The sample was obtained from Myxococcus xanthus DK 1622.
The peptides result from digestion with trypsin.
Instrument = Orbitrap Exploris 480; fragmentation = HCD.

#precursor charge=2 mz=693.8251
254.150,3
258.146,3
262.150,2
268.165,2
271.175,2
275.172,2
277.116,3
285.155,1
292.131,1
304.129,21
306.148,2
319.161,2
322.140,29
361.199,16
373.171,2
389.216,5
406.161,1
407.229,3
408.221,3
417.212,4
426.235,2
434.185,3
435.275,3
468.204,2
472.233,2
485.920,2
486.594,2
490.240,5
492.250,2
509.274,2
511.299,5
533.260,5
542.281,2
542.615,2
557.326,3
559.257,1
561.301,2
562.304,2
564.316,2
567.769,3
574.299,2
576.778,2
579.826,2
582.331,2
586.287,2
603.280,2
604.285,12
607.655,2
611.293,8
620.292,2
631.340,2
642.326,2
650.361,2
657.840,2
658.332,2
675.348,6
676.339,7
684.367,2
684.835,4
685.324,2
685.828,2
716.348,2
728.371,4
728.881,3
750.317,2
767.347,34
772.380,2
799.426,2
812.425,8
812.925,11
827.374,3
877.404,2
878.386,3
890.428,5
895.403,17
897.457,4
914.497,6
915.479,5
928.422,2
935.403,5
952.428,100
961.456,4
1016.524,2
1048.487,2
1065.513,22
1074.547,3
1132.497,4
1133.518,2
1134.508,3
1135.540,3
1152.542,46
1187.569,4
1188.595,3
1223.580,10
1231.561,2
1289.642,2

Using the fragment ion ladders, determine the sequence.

For precursor m/z 693.8251 and charge 2+: neutral mass 1385.636 Da.

Starting from water plus a proton (19.018), the y series reads from the C-terminus:
y2 361.199: +342.181 = perhaps R + W (order unknown)
y3 490.240: +129.041 = E
y4 604.285: +114.045 = N
y5 767.347: +163.062 = Y
y6 895.403: +128.056 = Q
y7 952.428: +57.025 = G
y8 1065.513: +113.085 = L/I
y9 1152.542: +87.029 = S
y10 1223.580: +71.038 = A
From the last y ion up to MH+: 163.06 = Y

b fragments, read from the N-terminus, starting with one proton (1.007):
b(n) 322.140: +321.133 = a stretch of undetermined residues
b(n) 492.250: +170.110 = perhaps A + V, or G + L/I (order unknown)

Putting the steps together: YASLGQYNE<gap 342.181>. This is not a full sequence. L is written for L/I.

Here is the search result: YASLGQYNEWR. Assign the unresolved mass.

Gap 342.181 -> WR (342.180)
Peptide mass: 1385.636 Da (calculated).

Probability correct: 0.99
Peak identities: {"258.146": "int SLG", "292.131": "int QY", "304.129": "b3-H2O", "322.140": "b3", "361.199": "y2", "417.212": "b4-H2O", "468.204": "y7-NH3²⁺", "472.233": "y3-H2O", "490.240": "y3", "492.250": "b5", "533.260": "y8²⁺", "567.769": "y9-H2O²⁺", "576.778": "y9²⁺", "603.280": "b6-NH3", "604.285": "y4", "750.317": "y5-NH3", "767.347": "y5", "877.404": "y6-H2O", "878.386": "y6-NH3", "895.403": "y6", "935.403": "y7-NH3", "952.428": "y7", "1048.487": "y8-NH3", "1065.513": "y8", "1152.542": "y9", "1223.580": "y10"}